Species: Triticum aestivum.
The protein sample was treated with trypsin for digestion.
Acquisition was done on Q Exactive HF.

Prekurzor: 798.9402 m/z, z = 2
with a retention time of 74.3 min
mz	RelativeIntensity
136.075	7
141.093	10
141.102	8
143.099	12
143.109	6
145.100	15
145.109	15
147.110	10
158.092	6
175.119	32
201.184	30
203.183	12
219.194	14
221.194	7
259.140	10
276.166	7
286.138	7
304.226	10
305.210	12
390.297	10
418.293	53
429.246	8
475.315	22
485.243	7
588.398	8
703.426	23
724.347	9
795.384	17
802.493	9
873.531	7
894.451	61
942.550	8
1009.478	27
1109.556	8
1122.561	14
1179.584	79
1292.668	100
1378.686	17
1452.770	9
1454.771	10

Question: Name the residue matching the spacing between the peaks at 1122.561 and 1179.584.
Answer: That is a gap of 57.023, so it matches glycine (G) (residue mass 57.021).

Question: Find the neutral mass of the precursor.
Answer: It comes to 1595.866 Da, via (m/z − 1.00728) × 2.

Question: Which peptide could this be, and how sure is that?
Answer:
* [iTRAQ8plex]-LGLDVASC[Methylthio]LVTR (99%)

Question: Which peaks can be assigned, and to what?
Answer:
- 158.09: y1-NH3
- 175.12: y1
- 259.14: y2-NH3
- 276.17: y2
- 286.14: internal GLD
- 305.21: intact tag
- 390.30: a1
- 418.29: b1
- 475.32: b2
- 588.40: b3
- 703.43: b4
- 724.35: y6
- 795.38: y7
- 802.49: b5
- 873.53: b6
- 894.45: y8
- 942.55: b7-H2O
- 1009.48: y9
- 1109.56: b8
- 1122.56: y10
- 1179.58: y11

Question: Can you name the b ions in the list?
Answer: b1, b2, b3, b4, b5, b6 and b8.

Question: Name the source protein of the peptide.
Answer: NADH-cytochrome b5 reductase (CFC21_034561, A0A9R1JLM5), residues 88 to 99; it is shared, with other genes numbering 2.

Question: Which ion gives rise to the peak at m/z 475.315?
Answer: m/z 475.315 = b2; the first 2 residues (LG), charge 1+.

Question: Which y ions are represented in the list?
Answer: y1, y2, y6, y7, y8, y9, y10 and y11.